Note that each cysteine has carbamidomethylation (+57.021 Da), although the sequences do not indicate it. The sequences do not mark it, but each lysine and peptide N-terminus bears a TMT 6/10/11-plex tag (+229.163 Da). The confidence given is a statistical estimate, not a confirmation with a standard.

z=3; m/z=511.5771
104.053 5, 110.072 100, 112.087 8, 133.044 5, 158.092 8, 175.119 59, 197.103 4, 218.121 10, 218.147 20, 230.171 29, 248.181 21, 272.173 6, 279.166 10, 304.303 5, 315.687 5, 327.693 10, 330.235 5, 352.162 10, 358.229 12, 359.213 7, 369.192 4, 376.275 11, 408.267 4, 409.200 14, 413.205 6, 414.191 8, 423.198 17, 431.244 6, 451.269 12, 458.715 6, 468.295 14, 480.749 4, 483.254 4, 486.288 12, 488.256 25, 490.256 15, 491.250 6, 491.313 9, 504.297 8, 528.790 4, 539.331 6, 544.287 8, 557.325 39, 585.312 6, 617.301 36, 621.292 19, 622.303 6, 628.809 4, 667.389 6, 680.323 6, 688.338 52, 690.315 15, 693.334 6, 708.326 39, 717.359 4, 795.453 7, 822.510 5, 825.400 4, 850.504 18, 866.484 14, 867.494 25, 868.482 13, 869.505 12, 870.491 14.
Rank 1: EMMSHAEGQQR
Confidence: very strong
Modifications: only the fixed ones; Cleavages seen: 9 of 10; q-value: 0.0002; Protein's organism: Rattus norvegicus; Precursor neutral mass: 1531.709 Da
Peak identities:
104.05: imm M
110.07: imm H
112.09: imm R-NH3
158.09: y(1)-NH3
175.12: y(1)
230.17: tag ion
359.21: b(1)
413.21: y(7)(2+)
414.19: b(5)-H2O(2+)
423.20: b(5)(2+)
431.24: y(3)
458.72: b(6)(2+)
488.26: y(4)
490.26: b(2)
617.30: y(5)
621.29: b(3)
688.34: y(6)
690.32: b(4)-H2O
708.33: b(4)
825.40: y(7)

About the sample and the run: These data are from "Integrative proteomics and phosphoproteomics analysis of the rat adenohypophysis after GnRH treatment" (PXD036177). The sample derives from Rattus norvegicus. Conditions of this sample: material: adenohypophysis; multiplexed conditions: negative control and GnRH (gonadorelin) treated. Proteolytic enzyme: trypsin. Instrument: Q Exactive HF (fragmentation by HCD).